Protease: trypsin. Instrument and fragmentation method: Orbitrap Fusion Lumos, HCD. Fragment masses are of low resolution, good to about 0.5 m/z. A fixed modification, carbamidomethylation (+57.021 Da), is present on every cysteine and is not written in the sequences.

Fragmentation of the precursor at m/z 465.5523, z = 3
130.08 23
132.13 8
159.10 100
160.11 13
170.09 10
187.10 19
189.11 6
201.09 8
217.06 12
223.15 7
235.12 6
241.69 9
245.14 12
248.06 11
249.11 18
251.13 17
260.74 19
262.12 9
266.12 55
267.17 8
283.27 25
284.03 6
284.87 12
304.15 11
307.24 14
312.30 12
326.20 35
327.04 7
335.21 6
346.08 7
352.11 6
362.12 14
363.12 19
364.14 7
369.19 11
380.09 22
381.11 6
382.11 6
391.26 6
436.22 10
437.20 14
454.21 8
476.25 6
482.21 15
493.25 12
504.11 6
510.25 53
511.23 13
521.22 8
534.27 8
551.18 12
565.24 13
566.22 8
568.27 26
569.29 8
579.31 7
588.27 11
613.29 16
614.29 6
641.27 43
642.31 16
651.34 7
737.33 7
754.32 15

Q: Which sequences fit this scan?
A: AGHPFMWNQHLG
Assignment confidence: almost certain

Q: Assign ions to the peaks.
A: imm W (159.10), b3 (266.12), b5 (510.25), b6 (641.27), y3 (326.20), y5 (568.27), b4 (363.12), b6 13C (642.31), y6 (754.32), a5 (482.21), y4-NH3 (437.20), b5 13C (511.23), y9^2+ (565.24), b6-H2O^2+ (312.30), y5^2+ (284.87), b3-H2O (248.06), y4-H2O (436.22), y4 (454.21), y5 13C (569.29), y6-NH3 (737.33), b11-H2O^2+ (651.34), a4 (335.21), y2 (189.11)

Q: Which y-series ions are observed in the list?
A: y2, y3, y4, y5, y6 and y9.